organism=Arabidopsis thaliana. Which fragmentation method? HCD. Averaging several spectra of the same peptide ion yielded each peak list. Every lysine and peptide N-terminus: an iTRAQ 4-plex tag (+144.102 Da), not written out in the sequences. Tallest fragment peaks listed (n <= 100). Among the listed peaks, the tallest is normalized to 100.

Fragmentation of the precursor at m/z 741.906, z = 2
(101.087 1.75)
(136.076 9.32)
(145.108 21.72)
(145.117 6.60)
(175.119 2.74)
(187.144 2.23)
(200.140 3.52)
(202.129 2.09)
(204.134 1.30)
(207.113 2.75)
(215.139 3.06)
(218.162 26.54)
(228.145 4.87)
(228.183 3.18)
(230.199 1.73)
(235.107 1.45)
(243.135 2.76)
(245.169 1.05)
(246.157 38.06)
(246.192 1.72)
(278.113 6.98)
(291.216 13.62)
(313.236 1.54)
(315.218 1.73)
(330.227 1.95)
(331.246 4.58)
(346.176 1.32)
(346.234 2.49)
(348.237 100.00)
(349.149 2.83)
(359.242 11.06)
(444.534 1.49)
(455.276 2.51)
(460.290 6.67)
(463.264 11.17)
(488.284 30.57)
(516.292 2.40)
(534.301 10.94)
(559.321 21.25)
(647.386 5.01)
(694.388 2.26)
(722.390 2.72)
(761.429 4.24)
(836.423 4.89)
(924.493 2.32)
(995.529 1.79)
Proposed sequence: TIEAYNIADGK, probability 0.99
Formula: C60[13C]6H107N15[15N]2O21
Protein: N-(sulfonatooxy)alkenimidothioic acid sulfate-lyase (epithionitrile-forming) (ESP, Q8RY71)
Residues: 160-170
Taxon: Arabidopsis thaliana
Order not shown by the fragments: none
What each peak is:
mz,ion
291.22,y1
348.24,y2
463.26,y3
534.30,y4
647.39,y5
761.43,y6
924.49,y7
995.53,y8
246.16,b1
359.24,b2
488.28,b3
559.32,b4
722.39,b5
836.42,b6
330.23,y2-H2O
516.29,y4-H2O
218.16,a1
331.25,a2
460.29,a3
694.39,a5
207.11,internal AY-CO
215.14,internal IE-CO
235.11,internal AY
243.14,internal IE
278.11,internal YN
349.15,internal AYN
136.08,imm Y
145.11,whole tag